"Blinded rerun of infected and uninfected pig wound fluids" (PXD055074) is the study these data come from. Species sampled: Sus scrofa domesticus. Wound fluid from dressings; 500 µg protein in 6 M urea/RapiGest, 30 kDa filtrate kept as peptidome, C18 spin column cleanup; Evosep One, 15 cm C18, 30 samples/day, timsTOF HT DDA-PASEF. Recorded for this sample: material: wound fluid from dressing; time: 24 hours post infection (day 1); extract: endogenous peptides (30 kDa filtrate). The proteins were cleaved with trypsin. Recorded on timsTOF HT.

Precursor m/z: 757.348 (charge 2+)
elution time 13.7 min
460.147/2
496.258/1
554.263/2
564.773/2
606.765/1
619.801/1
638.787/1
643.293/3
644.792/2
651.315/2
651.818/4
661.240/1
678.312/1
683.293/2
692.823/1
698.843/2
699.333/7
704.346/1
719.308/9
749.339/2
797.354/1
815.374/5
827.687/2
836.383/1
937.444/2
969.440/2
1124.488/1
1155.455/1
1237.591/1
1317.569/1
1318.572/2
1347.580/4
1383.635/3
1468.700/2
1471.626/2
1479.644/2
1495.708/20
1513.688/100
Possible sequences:
#1 EFDGKTHPGGPGSDL (very likely)
Explained intensity: 62%
Cleavages seen: 6 of 14
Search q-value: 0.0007
What each peak is: 1513.688 precursor; 699.333 y8; 815.374 b7; 937.444 y10; 969.440 b9; 683.293 b14-NH3 2+; 797.354 b7-H2O; 692.823 y14 2+; 678.312 b6; 1237.591 y13; 836.383 y9